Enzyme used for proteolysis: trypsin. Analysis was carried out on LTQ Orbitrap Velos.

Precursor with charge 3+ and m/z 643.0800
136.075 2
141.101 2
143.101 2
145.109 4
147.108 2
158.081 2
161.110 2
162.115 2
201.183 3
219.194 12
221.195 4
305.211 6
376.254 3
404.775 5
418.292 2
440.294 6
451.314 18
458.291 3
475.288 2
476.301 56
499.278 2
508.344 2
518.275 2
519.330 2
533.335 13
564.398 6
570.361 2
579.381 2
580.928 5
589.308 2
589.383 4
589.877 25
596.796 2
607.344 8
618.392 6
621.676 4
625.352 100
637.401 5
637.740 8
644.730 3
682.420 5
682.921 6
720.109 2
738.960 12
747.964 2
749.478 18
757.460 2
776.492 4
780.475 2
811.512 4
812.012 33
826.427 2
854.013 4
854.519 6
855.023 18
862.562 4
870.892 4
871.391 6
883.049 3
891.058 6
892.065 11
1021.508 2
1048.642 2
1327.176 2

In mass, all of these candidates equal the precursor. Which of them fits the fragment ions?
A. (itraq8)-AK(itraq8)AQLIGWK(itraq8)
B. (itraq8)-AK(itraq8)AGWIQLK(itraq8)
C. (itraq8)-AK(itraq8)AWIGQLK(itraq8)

Result: C, (itraq8)-AK(itraq8)AWIGQLK(itraq8). Matched b and y fragment ions: 8 for A, 10 for B and 14 for C.

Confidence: near certain, 99%
Explained peaks: [(305.211, "whole tag"), (376.254, "b1"), (404.775, "b2²⁺"), (440.294, "b3²⁺"), (451.314, "y1"), (533.335, "b4²⁺"), (564.398, "y2"), (589.877, "b5²⁺"), (618.392, "b6²⁺"), (637.401, "precursor-NH3³⁺"), (637.740, "precursor-NH3³⁺ iso1"), (682.420, "b7²⁺"), (682.921, "b7²⁺ iso1"), (738.960, "b8²⁺"), (749.478, "y4"), (776.492, "y8²⁺"), (862.562, "y5"), (1048.642, "y6")]